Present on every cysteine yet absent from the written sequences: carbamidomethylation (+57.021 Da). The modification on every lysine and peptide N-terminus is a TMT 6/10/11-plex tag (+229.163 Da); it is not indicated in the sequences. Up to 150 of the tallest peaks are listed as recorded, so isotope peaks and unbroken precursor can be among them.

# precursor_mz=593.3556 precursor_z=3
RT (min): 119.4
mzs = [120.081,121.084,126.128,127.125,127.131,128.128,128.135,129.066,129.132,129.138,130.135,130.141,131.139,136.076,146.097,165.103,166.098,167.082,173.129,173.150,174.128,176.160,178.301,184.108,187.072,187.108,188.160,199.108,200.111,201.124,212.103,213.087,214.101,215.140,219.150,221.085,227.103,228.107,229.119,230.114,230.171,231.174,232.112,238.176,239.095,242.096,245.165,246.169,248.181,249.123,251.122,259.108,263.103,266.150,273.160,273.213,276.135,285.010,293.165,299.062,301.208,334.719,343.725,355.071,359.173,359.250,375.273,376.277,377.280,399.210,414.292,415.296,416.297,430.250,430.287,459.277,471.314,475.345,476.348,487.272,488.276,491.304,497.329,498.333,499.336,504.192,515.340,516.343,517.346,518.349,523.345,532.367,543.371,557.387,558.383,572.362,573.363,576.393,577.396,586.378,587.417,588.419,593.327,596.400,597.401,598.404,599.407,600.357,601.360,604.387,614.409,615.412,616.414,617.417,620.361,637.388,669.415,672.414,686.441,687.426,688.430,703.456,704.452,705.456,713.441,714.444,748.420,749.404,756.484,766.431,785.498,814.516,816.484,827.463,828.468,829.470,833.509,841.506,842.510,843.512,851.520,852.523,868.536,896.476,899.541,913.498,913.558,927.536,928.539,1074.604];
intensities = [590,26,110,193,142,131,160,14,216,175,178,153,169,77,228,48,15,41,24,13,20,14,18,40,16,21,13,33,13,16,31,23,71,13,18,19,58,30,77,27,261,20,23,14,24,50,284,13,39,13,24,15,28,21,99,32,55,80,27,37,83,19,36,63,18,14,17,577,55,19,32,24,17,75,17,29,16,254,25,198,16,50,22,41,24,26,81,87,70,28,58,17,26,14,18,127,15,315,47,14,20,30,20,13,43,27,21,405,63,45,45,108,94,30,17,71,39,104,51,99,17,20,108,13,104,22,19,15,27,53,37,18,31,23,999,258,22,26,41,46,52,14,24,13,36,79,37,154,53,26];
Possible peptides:
1) AEGILDVFQTVK, almost certain
Mods: only the fixed ones
Elemental formula: C76[13C]8H138N16[15N]2O23
Mass error: +3.3 ppm
Intensity explained: 67%
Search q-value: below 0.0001
Measured neutral mass: 1777.045 Da
Residues whose order the peaks leave open: none
Fragment matches: 376.277 is y(1), 475.345 is y(2), 238.176 is y(2)++, 576.393 is y(3), 704.452 is y(4), 851.520 is y(5), 301.208 is b(1), 430.250 is b(2), 487.272 is b(3), 600.357 is b(4), 713.441 is b(5), 828.468 is b(6), 927.536 is b(7), 1074.604 is b(8), 359.250 is y(1)-NH3, 558.383 is y(3)-H2O, 686.441 is y(4)-H2O, 687.426 is y(4)-NH3, 343.725 is y(4)-H2O++, 833.509 is y(5)-H2O, 637.388 is y(9)-H2O++, 273.213 is a(1), 459.277 is a(3), 572.362 is a(4), 899.541 is a(7), 173.129 is int. TV-CO, 187.072 is int. EG, 201.124 is int. TV, 212.103 is int. QT-H2O, 229.119 is int. LD, 230.114 is int. QT, 276.135 is int. FQ, 120.081 is imm(F), 230.171 is intact tag, 126.128 is tag reporter, 127.125 is tag reporter, 127.131 is tag reporter, 128.128 is tag reporter, 128.135 is tag reporter, 129.132 is tag reporter, 129.138 is tag reporter, 130.135 is tag reporter, 130.141 is tag reporter, 131.139 is tag reporter, 121.084 is imm(F) isotope, 231.174 is intact tag isotope, 377.280 is y(1) isotope, 476.348 is y(2) isotope, 488.276 is b(3) isotope, 573.363 is a(4) isotope, 577.396 is y(3) isotope, 601.360 is b(4) isotope, 688.430 is y(4)-NH3 isotope, 705.456 is y(4) isotope, 714.444 is b(5) isotope, 829.470 is b(6) isotope, 852.523 is y(5) isotope, 928.539 is b(7) isotope
Probable second peptide in the scan: TVLELQYVLDK, charge 3, m/z 593.70; its peaks: 430.287 is b(2), 491.304 is y(2), 543.371 is b(3), 604.387 is y(3), 672.414 is b(4), 703.456 is y(4), 785.498 is b(5), 913.558 is b(6)

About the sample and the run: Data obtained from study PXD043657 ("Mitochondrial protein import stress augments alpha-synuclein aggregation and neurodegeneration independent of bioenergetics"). Sampled organism(s): Mus musculus. Sample details: material: spinal cord, Triton X-100 insoluble fraction; extract: 0.5% Triton X-100 insoluble fraction. The digest was prepared with trypsin. Note that the instrument was Orbitrap Fusion Lumos.